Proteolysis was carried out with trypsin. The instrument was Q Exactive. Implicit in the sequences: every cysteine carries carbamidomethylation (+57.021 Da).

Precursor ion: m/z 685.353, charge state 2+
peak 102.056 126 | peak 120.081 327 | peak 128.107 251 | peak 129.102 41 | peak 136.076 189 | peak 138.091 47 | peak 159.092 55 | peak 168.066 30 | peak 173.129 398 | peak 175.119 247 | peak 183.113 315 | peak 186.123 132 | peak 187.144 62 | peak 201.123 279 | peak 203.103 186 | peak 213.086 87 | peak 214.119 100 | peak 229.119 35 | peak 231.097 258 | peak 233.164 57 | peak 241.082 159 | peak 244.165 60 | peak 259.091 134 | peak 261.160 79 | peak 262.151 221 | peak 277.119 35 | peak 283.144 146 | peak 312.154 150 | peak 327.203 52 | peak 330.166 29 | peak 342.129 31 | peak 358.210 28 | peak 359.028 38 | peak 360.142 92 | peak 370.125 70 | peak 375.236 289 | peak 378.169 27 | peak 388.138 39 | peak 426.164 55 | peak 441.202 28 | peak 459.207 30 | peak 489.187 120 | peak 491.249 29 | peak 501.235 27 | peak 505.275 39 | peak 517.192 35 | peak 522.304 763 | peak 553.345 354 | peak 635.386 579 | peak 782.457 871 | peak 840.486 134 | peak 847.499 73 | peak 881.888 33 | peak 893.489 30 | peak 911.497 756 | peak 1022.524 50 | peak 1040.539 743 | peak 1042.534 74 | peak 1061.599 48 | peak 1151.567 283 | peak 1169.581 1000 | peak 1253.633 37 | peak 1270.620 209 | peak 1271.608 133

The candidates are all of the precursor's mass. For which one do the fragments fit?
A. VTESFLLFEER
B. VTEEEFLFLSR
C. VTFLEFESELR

It's B: VTEEEFLFLSR. Number of matched b and y ions: 6 for A, 13 for B and 5 for C.

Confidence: confident
Assigned peaks: 102.056 [imm(E)], 120.081 [imm(F)], 173.129 [a2], 175.119 [y1], 183.113 [b2-H2O], 201.123 [b2], 203.103 [internal-TE-CO], 213.086 [internal-TE-H2O], 231.097 [internal-TE], 233.164 [internal-FL-CO], 241.082 [internal-EE-H2O], 259.091 [internal-EE], 261.160 [internal-FL], 262.151 [y2], 277.119 [internal-EF], 312.154 [b3-H2O], 330.166 [b3], 342.129 [internal-TEE-H2O], 358.210 [y3-NH3], 360.142 [internal-TEE], 370.125 [internal-EEE-H2O], 375.236 [y3], 388.138 [internal-EEE], 441.202 [b4-H2O], 459.207 [b4], 505.275 [y4-NH3], 522.304 [y4], 635.386 [y5], 782.457 [y6], 893.489 [y7-H2O], 911.497 [y7], 1022.524 [y8-H2O], 1040.539 [y8], 1151.567 [y9-H2O], 1169.581 [y9], 1270.620 [y10]